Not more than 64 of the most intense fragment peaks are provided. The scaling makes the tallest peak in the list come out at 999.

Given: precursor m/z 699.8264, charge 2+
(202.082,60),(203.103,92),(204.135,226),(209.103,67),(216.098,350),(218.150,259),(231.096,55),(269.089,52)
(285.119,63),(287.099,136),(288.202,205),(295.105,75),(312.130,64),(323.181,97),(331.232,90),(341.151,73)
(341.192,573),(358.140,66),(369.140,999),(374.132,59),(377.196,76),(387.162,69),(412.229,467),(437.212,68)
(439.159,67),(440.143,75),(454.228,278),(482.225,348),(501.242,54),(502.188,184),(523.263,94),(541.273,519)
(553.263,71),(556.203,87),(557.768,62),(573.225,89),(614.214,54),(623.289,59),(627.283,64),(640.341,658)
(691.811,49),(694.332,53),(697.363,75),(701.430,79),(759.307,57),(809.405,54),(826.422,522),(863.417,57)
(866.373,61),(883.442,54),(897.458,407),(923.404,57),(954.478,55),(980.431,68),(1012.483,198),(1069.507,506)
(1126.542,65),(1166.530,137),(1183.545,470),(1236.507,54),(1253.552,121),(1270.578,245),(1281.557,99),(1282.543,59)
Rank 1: [Carbamidomethyl]-ASNGDAWVEAHGK - probable, 90%
Modified residues: carbamidomethylation on the N-terminus; Chemical formula: C59H87N19O21; Calculated mass: 1397.6324 Da; Precursor neutral mass: 1397.638 Da; Order not shown by the fragments: G12-K13
What each peak is:
(202.082,60) "SN internal",(203.103,92) "?",(204.135,226) "y2",(209.103,67) "AH internal",(216.098,350) "b2",(218.150,259) "?",(231.096,55) "?",(269.089,52) "?"
(285.119,63) "?",(287.099,136) "NGD internal",(288.202,205) "?",(295.105,75) "?",(312.130,64) "b3-H2O",(323.181,97) "y3-H2O",(331.232,90) "?",(341.151,73) "?"
(341.192,573) "y3",(358.140,66) "?",(369.140,999) "?",(374.132,59) "SNGD internal",(377.196,76) "?",(387.162,69) "b4",(412.229,467) "y4",(437.212,68) "VEAH internal"
(439.159,67) "?",(440.143,75) "?",(454.228,278) "?",(482.225,348) "?",(501.242,54) "?",(502.188,184) "b5",(523.263,94) "y5-H2O",(541.273,519) "y5"
(553.263,71) "?",(556.203,87) "b6-NH3",(557.768,62) "?",(573.225,89) "b6",(614.214,54) "?",(623.289,59) "?",(627.283,64) "y12-NH3 2+",(640.341,658) "y6"
(691.811,49) "?",(694.332,53) "?",(697.363,75) "?",(701.430,79) "?",(759.307,57) "b7",(809.405,54) "?",(826.422,522) "y7",(863.417,57) "?"
(866.373,61) "?",(883.442,54) "?",(897.458,407) "y8",(923.404,57) "?",(954.478,55) "?",(980.431,68) "?",(1012.483,198) "y9",(1069.507,506) "y10"
(1126.542,65) "?",(1166.530,137) "y11-NH3",(1183.545,470) "y11",(1236.507,54) "?",(1253.552,121) "y12-NH3",(1270.578,245) "y12",(1281.557,99) "?",(1282.543,59) "?"

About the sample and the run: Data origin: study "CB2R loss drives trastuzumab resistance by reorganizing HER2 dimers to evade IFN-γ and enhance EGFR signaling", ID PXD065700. Origin (species): Homo sapiens. Conditions of this sample: strain: HEK293T; material: cells; genotype: wild type. Digestion: trypsin. Peptides were fragmented with HCD and the spectra were recorded on Q Exactive.